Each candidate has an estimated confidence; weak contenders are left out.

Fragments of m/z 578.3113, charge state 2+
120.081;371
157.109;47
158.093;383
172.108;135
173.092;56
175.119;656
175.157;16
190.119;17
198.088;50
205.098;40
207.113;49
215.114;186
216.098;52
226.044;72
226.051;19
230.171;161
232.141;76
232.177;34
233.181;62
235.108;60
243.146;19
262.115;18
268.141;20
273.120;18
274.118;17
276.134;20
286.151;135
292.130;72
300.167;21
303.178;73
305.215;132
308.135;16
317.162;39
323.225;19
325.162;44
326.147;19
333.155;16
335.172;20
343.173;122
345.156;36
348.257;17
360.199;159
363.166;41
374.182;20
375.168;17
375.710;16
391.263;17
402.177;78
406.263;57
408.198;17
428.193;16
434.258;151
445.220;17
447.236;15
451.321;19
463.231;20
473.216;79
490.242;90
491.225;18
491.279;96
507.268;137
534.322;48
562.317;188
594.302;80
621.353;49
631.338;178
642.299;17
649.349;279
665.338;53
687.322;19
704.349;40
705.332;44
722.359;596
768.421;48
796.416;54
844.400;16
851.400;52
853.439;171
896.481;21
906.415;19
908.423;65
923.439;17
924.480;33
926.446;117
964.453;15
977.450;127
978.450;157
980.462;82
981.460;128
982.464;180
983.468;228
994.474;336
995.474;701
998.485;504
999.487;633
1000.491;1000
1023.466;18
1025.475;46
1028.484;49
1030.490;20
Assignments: y1 +R (175.119); y2 +G (232.141); y3 +A (303.178); y4 +G (360.199); y5 +F (507.268); y6 +S (594.302); y7 +A (665.338); y8 +G (722.359); b1 +[TMTpro]-E (434.258); b2 +G (491.279); b3 +A (562.317); b4 +S (649.349); b5 +F (796.416); b6 +G (853.439); b7 +A (924.480); y1-H2O (157.109); y1-NH3 (158.093); y2-NH3 (215.114); y3-NH3 (286.151); y4-NH3 (343.173); y5-NH3 (490.242); y8-H2O (704.349); y8-NH3 (705.332); b4-H2O (631.338); a1 (406.263); a3 (534.322); a4 (621.353); a5 (768.421); a7 (896.481); internal GAS-H2O (198.088); internal FG (205.098); internal SF-CO (207.113); internal GAS (216.098); internal SF (235.108); internal SFG-H2O (274.118); internal FGA (276.134); internal SFG (292.130); internal FGAG (333.155); internal GASF (363.166); imm(F) (120.081); whole tag (305.215)
Peptide call: [TMTpro]-EGASFGAGR
Confidence: secure
Other contenders: none close
Modified residues: a TMTpro tag on the N-terminus
Elemental formula: C43[13C]7H79N13[15N]2O16
Calculated monoisotopic mass: 1154.6005 Da
Precursor mass error: +6.5 ppm
Intensity explained: 47%
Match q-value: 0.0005
Residues the ladder does not order: none

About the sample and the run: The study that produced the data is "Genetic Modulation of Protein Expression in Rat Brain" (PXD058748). Sample origin: Rattus norvegicus. Experimental condition: material: whole brain. The sample was digested using trypsin. Mass spectrometer: Orbitrap Fusion. Fragmentation method: HCD.